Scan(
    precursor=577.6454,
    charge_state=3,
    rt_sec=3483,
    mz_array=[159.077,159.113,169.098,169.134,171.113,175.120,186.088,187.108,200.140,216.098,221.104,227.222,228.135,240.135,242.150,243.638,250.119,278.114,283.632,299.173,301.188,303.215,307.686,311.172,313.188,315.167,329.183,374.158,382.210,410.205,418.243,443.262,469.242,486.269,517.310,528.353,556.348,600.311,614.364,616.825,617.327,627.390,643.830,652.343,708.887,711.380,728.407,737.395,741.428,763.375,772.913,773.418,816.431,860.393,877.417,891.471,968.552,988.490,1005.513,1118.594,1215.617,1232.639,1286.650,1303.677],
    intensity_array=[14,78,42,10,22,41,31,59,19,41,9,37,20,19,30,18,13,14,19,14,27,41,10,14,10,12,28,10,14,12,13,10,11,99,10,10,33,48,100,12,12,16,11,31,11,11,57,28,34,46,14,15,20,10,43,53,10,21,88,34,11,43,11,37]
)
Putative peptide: VSAGIANLNYNPVDRK (high)
PTMs: none
Calculated mass: 1729.9111 Da
Intensity explained: 67%
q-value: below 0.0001
Organism: Danio rerio
Precursor neutral mass: 1729.914 Da
Order not fixed by the main ion series: R15-K16
Peak labels: y2 (303.215), y3 (418.243), y4 (517.310), y5 (614.364), y5²⁺ (307.686), y6 (728.407), y7 (891.471), y8 (1005.513), y9 (1118.594), y10 (1232.639), y10²⁺ (616.825), y11 (1303.677), y11²⁺ (652.343), y12²⁺ (708.887), y13²⁺ (737.395), y14²⁺ (772.913), y15²⁺ (816.431), b2 (187.108), b4 (315.167), y5-NH3²⁺ (299.173), y6-NH3 (711.380), y8-NH3 (988.490), y10-NH3 (1215.617), y11-NH3 (1286.650), y11-NH3²⁺ (643.830), b2-H2O (169.098), b3-H2O (240.135), a2 (159.113), SA internal (159.077), GI internal (171.113), AN internal (186.088), NL-CO internal (200.140), SAG internal (216.098), NL internal (228.135), AGI internal (242.150), NY-CO internal (250.119), NY internal (278.114), NPV internal (311.172), AGIA internal (313.188), SAGI internal (329.183), y10²⁺ 13C (617.327), y14²⁺ 13C (773.418)

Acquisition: Biological source: Danio rerio. Proteins were subjected to digestion with trypsin. Fragmentation = HCD.